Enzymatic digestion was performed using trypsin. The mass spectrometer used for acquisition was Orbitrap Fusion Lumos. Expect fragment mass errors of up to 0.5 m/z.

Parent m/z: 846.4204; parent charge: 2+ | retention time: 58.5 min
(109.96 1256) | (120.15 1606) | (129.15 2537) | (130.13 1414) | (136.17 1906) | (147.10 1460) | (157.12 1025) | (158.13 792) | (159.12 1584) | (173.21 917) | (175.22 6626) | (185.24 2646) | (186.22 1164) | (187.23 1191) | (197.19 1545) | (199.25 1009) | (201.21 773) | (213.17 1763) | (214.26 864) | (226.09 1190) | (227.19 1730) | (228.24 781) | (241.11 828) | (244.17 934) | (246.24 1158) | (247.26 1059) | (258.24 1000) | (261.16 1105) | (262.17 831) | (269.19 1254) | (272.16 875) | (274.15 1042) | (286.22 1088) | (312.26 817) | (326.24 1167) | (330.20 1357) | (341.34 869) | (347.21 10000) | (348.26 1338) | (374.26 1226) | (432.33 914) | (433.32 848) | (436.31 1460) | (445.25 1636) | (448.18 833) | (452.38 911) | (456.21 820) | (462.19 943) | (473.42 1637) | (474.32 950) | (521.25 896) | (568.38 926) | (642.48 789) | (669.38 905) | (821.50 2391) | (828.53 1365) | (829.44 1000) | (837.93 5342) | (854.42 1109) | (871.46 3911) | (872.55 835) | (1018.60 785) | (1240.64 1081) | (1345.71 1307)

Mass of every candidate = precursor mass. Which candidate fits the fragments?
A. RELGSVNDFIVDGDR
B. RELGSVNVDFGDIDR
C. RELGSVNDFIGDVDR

A
Counting the matched b and y ions gives 11 for A, 4 for B and 8 for C.

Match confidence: very high
Ions assigned: y3 = 347.21; y1 = 175.22; b8 = 871.46; a1 = 129.15; y7 = 821.50; y4-17 = 445.25; Imm-F = 120.15; y3-17 = 330.20; b12 = 1345.71; b2-17 = 269.19; b8-17 = 854.42; b2 = 286.22; y1-18 = 157.12; a2 = 258.24; y4 = 462.19; y2-18 = 272.16; b8+i = 872.55; b4 = 456.21; b6 = 642.48; b9 = 1018.60